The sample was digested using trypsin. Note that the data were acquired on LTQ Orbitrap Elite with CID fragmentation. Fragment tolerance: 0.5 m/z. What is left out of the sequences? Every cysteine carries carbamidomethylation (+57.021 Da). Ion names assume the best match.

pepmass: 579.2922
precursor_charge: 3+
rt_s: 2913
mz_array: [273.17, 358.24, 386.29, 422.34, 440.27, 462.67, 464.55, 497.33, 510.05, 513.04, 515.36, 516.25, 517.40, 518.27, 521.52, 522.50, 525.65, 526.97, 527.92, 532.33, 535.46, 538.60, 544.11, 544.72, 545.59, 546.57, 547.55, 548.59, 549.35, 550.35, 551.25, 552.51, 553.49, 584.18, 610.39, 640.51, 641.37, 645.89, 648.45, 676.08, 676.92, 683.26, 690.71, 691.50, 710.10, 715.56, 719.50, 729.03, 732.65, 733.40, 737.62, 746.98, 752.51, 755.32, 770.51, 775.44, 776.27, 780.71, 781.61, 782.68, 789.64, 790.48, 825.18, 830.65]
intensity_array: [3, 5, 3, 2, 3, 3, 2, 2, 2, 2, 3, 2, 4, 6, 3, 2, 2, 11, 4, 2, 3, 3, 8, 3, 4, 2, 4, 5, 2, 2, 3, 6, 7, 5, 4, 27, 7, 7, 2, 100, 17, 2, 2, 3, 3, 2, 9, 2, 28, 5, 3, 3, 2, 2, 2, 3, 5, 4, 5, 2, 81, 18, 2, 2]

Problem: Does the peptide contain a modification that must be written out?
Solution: No modification to report.

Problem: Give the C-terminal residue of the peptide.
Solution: Arginine [R].

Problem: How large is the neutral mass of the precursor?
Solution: Neutral mass: 1734.855 Da; formula: (m/z − 1.00728) × 3.

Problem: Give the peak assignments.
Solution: y4 517.40; y10++ 640.51; y11++ +A 676.08; y12++ +I 732.65; y13++ +N 789.64; b3 +SAN 273.17; b4 +I 386.29; y13+++ or y8++ 526.97

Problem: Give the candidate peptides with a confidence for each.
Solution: SANIALIEYEDGERR
ID confidence: very high